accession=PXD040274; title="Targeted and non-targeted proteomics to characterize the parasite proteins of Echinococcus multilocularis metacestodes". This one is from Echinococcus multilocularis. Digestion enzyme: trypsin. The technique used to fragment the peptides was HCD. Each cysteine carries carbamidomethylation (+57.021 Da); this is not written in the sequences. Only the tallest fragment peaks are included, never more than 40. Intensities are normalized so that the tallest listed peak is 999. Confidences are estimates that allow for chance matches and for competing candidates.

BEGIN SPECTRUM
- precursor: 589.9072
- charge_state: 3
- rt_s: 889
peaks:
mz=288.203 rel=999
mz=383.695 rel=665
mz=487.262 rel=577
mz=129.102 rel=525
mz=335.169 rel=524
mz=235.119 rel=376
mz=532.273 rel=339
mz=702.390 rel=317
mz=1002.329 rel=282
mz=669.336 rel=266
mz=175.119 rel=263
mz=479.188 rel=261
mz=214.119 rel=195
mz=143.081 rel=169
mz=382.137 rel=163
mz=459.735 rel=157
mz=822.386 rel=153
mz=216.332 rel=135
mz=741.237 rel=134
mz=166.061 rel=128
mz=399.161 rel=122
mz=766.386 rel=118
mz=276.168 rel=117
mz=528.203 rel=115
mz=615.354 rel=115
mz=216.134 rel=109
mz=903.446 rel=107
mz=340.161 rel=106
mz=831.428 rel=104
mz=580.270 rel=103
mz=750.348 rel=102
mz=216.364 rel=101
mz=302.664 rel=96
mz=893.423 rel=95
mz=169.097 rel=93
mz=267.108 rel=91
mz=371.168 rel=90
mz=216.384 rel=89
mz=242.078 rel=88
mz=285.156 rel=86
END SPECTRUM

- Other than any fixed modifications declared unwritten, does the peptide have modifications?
  Modifications to report: none.

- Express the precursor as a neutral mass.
  The expression (m/z − 1.00728) × 3 evaluates to 1766.700 Da.

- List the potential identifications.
  SSSHEDEDDPHEDLR
Confidence in the match: 99%

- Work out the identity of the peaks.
  - y2, 288.203
- y6 2+, 383.695
- y5 2+, 335.169
- internal PH, 235.119
- y4, 532.273
- b9, 1002.329
- y5, 669.336
- y1, 175.119
- internal DPHE, 479.188
- internal HED, 382.137
- b4, 399.161
- y6, 766.386
- b5, 528.203
- internal HE, 267.108
- a4, 371.168

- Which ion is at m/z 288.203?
  Identity of m/z 288.203: y2 - the last 2 residues (LR), charge 1+.

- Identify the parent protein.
  LNS2 Lipin Ned1 Smp2 (EmuJ_001180400, A0A068XUC8), residues 301 to 315.

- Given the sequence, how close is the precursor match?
  The mass error is +1.0 ppm, as the calculated m/z is 589.9066.

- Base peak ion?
  The ion y2 gives the peak at m/z 288.203; it corresponds to the last 2 residues (LR), charge 1+.